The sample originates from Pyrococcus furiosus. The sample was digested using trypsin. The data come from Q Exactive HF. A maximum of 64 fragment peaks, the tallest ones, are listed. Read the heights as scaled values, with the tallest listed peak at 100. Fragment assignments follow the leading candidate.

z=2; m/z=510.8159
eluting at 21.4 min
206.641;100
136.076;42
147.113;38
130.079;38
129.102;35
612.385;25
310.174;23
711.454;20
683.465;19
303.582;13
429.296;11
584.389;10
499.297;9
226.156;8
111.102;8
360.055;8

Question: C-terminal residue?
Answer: Lysine, written K.

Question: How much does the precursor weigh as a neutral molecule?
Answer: Evaluating 2 × (m/z − 1.00728) gives 1019.617 Da.

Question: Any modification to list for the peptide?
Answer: No modifications to list.

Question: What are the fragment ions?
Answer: 147.11 [y1], 310.17 [y2], 499.30 [b4], 612.39 [b5], 711.45 [b6], 129.10 [y1-18], 584.39 [a5], 136.08 [immonium Y]

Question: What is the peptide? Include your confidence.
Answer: RLQTIVYK
Est. probability: 0.99